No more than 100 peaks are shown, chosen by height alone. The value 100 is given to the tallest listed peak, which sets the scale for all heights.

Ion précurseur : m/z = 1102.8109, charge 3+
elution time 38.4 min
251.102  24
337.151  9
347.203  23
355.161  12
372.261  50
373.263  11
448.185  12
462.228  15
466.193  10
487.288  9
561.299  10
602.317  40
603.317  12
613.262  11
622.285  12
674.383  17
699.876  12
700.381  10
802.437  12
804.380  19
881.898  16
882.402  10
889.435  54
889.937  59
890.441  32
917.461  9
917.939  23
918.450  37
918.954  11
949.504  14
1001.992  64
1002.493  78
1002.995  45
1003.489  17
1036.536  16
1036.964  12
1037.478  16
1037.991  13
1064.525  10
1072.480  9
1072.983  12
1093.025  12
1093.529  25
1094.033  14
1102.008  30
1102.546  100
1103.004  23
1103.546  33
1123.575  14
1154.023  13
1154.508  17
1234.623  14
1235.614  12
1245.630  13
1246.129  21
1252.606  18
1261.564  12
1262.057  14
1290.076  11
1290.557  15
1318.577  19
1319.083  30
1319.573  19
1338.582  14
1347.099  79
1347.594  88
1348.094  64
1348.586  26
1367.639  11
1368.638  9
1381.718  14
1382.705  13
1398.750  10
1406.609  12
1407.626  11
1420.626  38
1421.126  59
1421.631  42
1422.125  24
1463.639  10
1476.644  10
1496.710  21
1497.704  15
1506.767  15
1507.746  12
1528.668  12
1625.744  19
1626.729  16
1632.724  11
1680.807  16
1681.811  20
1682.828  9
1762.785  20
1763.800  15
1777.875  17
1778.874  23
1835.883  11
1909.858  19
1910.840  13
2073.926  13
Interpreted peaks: 1347.594 is y24++ M+1; 1347.099 is y24++; 1348.094 is y24++ M+2; 1421.126 is y25++ M+1; 1421.631 is y25++ M+2; 1420.626 is y25++; 1319.083 is y23++ M+1; 1348.586 is y24++ M+3; 1422.125 is y25++ M+3; 251.102 is b2; 347.203 is y3; 1762.785 is y15; 1909.858 is y16; 1319.573 is y23++ M+2; 1318.577 is y23++; 1625.744 is y14; 1252.606 is y11; 674.383 is y6; 1036.536 is y9; 881.898 is y15++; 1763.800 is y15 M+1; 462.228 is y4; 949.504 is y8; 1123.575 is y10; 1338.582 is y24-NH3++; 1262.057 is y21++ M+1; 1154.023 is y19++; 1036.964 is y17++; 1261.564 is y21++; 1072.983 is y18++ M+1; 448.185 is b4-H2O; 802.437 is y7; 613.262 is b5; 1367.639 is y12; 1290.076 is y22++; 561.299 is y5; 882.402 is y15++ M+1; 466.193 is b4; 1072.480 is y18++; 1368.638 is y12 M+1
Shortlist: {"YSSQFGGGSQYAYFHEEDESSFQLVDTAR selected as M+1": "probable, 90%"}
Mods: none
Formula: C146H201N37O52
Calculated monoisotopic mass: 3304.4221 Da
Share of listed intensity explained: 41%
Cleavages seen: 22 of 28
From protein: Eukaryotic translation initiation factor 3 subunit D (EIF3D, O15371)
Location: 59-87
Species: Homo sapiens
Residues whose order the peaks leave open: Y1-S2, S3-Q4, S9-Q10, T27-R29
Probable second peptide in the scan: EAPAGPPSDFGLFLSDDDPKK/2 at m/z 1102.03, with 372.261 is y3; 487.288 is y4; 602.317 is y5; 917.461 is y8; 1064.525 is y9; 1234.623 is y11; 1680.807 is y15; 1777.875 is y16

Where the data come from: Origin (species): Homo sapiens. Recorded for this sample: run type: fraction series; strain: Hep3B; material: cells; health: hepatocellular carcinoma; method: Q Exactive, data-dependent LC-MS/MS; fraction: fraction 3. Tandem mass spectra were obtained by HCD.